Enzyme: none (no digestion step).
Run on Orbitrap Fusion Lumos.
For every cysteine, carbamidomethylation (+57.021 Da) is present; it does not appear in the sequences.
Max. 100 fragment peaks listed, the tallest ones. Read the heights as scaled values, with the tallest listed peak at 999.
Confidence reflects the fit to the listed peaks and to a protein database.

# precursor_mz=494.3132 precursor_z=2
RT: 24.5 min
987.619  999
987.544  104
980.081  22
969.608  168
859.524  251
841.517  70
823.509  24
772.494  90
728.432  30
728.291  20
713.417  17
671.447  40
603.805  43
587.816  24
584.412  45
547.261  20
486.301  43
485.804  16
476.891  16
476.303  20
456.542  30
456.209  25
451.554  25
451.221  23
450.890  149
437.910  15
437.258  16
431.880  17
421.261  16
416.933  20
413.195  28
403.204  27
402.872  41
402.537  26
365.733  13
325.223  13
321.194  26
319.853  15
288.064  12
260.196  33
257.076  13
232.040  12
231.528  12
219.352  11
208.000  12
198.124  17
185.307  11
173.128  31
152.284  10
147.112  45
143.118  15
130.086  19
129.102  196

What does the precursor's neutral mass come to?
The expression (m/z − 1.00728) × 2 evaluates to 986.612 Da.

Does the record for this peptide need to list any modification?
No reportable modification.

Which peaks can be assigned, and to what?
p 987.619, y8 859.524, y1-H2O 129.102, y7 772.494, b8 841.517, y5 584.412, y1 147.112, y6 671.447, y2 260.196, b7 728.432, b8-H2O 823.509, y1-NH3 130.086, b2-H2O 198.124, p-NH3^2 485.804, b8^2 421.261, internal-PVK 325.223

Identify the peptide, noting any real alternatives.
1. KSTSPVKLK (near certain)

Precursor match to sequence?
From the calculated m/z, 494.3135, an error of -0.6 ppm follows.

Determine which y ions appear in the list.
y1, y2, y5, y6, y7 and y8.

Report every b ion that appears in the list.
b7 and b8.